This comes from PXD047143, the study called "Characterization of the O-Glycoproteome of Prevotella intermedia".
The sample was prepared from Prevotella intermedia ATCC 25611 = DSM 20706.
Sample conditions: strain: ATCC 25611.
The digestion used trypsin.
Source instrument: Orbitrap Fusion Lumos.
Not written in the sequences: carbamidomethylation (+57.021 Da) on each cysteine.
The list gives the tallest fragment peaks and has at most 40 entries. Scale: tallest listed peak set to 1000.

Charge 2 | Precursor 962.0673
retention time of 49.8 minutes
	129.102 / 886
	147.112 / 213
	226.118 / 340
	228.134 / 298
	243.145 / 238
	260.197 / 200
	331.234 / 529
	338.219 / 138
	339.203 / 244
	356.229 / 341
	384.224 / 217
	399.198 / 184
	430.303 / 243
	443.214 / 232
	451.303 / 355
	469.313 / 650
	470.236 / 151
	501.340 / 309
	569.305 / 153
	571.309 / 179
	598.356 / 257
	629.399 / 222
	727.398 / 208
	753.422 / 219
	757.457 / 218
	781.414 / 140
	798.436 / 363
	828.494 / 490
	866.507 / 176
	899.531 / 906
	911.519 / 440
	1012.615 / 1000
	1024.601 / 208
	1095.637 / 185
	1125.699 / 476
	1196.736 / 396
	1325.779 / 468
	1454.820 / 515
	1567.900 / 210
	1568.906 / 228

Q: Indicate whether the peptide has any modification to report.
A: No modifications to list.

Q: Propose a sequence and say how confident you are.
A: LNKLEEAILAAQQAVALK
P(correct): 99%
Not ruled out: none found

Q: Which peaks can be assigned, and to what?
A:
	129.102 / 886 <y1-H2O+>
	147.112 / 213 <y1+>
	226.118 / 340 <none>
	228.134 / 298 <b2+>
	243.145 / 238 <int(NK)>
	260.197 / 200 <y2+>
	331.234 / 529 <y3+>
	338.219 / 138 <b3-H2O+>
	339.203 / 244 <b3-NH3+>
	356.229 / 341 <b3+>
	384.224 / 217 <int(LAAQ)>
	399.198 / 184 <int(AAQQ)>
	430.303 / 243 <y4+>
	443.214 / 232 <int(LEEA)>
	451.303 / 355 <b4-H2O+>
	469.313 / 650 <b4+>
	470.236 / 151 <none>
	501.340 / 309 <y5+>
	569.305 / 153 <none>
	571.309 / 179 <none>
	598.356 / 257 <b5+>
	629.399 / 222 <y6+>
	727.398 / 208 <b6+>
	753.422 / 219 <none>
	757.457 / 218 <y7+>
	781.414 / 140 <b7-NH3+>
	798.436 / 363 <b7+>
	828.494 / 490 <y8+>
	866.507 / 176 <none>
	899.531 / 906 <y9+>
	911.519 / 440 <b8+>
	1012.615 / 1000 <y10+>
	1024.601 / 208 <b9+>
	1095.637 / 185 <b10+>
	1125.699 / 476 <y11+>
	1196.736 / 396 <y12+>
	1325.779 / 468 <y13+>
	1454.820 / 515 <y14+>
	1567.900 / 210 <y15+>
	1568.906 / 228 <y15+ isotope>